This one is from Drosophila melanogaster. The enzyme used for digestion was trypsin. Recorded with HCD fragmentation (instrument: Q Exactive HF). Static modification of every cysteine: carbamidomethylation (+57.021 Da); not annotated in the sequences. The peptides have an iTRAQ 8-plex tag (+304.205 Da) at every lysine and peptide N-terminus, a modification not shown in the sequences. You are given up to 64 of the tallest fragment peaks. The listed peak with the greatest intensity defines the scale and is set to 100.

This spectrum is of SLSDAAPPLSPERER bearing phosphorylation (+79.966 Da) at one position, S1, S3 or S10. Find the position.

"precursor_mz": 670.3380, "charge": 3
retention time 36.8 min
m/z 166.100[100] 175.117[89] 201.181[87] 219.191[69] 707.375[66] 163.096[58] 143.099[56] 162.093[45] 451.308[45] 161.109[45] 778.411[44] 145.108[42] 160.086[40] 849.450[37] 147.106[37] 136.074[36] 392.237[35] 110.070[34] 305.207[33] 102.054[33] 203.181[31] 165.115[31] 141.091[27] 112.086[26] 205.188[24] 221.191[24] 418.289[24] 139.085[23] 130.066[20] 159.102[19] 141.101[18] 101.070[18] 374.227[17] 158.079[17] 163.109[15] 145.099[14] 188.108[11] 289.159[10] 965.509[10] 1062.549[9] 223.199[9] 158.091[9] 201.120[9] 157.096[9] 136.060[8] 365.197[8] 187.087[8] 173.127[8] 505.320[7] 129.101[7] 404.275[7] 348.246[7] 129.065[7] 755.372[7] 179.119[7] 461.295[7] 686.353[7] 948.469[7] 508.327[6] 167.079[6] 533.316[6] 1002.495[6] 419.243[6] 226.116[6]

Answer: S10 (SLSDAAPPLS[Phospho]PERER). Evidence: b4 at 707.375, b5 at 778.411 and b6 at 849.450. Fits S10. Does not fit S3. What is seen for b4 at 707.375, b5 at 778.411 and b6 at 849.450 fits S10 and does not fit S1.

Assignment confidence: almost certain
Interpreted peaks:
Imm-E	102.054
Imm-R-NH3	112.086
y1-NH3	158.091
y1	175.117
whole tag	305.207
b1	392.237
b2	505.320
y5	686.353
b4	707.375
y6-H3PO4	755.372
b5	778.411
b6	849.450
y8-H3PO4	965.509
y9-H3PO4	1062.549